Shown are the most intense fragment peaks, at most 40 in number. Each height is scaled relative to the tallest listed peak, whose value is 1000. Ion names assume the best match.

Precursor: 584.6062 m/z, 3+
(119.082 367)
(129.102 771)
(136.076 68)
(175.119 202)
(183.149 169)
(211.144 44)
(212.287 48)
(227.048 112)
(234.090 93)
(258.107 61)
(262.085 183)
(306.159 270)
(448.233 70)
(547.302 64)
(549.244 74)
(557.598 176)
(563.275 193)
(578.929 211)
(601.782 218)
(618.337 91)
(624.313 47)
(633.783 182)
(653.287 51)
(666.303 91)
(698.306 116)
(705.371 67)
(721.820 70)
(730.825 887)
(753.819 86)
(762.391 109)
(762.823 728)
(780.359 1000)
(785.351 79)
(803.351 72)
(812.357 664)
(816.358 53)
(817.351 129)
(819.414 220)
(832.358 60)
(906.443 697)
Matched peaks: y1 +R at 175.119, y2 +M at 306.159, y4 +NE at 549.244, y10^2+ at 633.783, y11^2+ +E at 698.306, y12^2+ +E at 762.823, y13^2+ +V at 812.357, y7-CH4SO at 832.358, y10-CH4SO^2+ at 601.782, y11-CH4SO^2+ at 666.303, y12-CH4SO^2+ at 730.825, y12-H2O^2+ at 753.819, y13-CH4SO^2+ at 780.359, y13-H2O^2+ at 803.351, b2-NH3 at 211.144, precursor-CH4SO^3+ at 563.275, precursor-NH3^3+ at 578.929
Candidate: KVEEVRDAM(ox)ENEMR
Conf.: 0.99
Chemical formula: C69H118N22O27S2; Calculated monoisotopic mass: 1750.7978 Da; Precursor error: -0.6 ppm; Intensity explained: 57%; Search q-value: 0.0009; Residues the ladder does not order: V5-E10, N11-E12
Looks chimeric with: TC(cam)SGGSAVLC(cam)R (2+, m/z 584.27): b2 at 262.085, y3 at 448.233, y4 at 547.302, y5 at 618.337, y6 at 705.371, y7 at 762.391, y8 at 819.414, y9 at 906.443

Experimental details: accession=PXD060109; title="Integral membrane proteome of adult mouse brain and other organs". In terms of species, the sample is from Mus musculus. Recorded for this sample: genotype: wild type; material: kidney; extract: integral membrane fraction (carbonate-extracted); time: adult. Digestion protease: trypsin.